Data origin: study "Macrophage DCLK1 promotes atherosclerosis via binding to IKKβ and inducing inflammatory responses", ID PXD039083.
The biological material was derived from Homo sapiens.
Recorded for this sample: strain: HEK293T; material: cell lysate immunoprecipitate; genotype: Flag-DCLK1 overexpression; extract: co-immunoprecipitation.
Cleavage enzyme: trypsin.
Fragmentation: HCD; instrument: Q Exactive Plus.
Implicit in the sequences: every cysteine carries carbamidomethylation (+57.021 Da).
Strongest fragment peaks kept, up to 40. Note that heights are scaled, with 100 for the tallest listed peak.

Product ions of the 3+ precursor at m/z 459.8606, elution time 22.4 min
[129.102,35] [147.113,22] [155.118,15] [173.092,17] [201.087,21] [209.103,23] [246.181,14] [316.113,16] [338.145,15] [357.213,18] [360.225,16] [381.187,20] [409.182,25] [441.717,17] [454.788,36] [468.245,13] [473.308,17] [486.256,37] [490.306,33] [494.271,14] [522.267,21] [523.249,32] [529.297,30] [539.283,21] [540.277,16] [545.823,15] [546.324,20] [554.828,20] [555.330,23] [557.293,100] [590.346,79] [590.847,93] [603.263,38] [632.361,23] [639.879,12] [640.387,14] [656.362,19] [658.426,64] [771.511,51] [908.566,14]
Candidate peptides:
1) GDCYDRYLCR: 0.90
Modified residues: only the fixed ones
Explained intensity: 8%
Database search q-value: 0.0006
Protein match: NADH dehydrogenase [ubiquinone] iron-sulfur protein 2, mitochondrial (NDUFS2, O75306)
Protein positions: 324-333
Protein's organism: Homo sapiens
Observed mass: 1376.560 Da
Annotated peaks:
* 441.717 = y6++
* 523.249 = y7++
* 603.263 = y8++